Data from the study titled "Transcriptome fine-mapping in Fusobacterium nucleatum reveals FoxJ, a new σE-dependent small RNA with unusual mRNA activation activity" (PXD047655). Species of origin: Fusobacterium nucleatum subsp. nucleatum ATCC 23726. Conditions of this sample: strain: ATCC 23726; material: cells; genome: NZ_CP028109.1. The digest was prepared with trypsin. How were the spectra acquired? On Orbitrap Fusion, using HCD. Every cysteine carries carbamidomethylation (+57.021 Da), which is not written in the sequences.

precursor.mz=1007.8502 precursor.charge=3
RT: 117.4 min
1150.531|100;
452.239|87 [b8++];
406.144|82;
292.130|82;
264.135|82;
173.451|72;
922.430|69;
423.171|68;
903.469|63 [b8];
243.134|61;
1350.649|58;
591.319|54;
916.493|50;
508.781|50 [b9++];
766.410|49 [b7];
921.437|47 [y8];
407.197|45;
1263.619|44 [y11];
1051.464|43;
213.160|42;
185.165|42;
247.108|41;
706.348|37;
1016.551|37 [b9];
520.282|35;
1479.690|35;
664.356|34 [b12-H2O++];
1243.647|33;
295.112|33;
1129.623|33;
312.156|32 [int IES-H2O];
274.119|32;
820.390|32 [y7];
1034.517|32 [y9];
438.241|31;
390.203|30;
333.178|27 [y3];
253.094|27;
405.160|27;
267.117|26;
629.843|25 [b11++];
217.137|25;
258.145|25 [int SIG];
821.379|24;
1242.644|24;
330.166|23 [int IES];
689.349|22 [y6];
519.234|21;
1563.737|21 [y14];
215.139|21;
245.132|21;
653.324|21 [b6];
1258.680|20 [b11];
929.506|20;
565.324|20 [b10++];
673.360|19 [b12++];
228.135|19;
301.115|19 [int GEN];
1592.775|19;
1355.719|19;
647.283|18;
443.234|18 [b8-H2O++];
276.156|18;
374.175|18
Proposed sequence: ALTHTELHIIESIGENTQLTMNELADK (prob. 99%)
Calculated mass: 3020.5125 Da
Precursor mass error: +5.4 ppm
Protein: Transcriptional regulator, MarR family (HMPREF0397_0330, D5RAU5)
Taxon: Fusobacterium nucleatum
Measured neutral mass: 3020.529 Da
Order not shown by the fragments: A1-E6, G14-N16, T17-Q18, N22-L24, A25-K27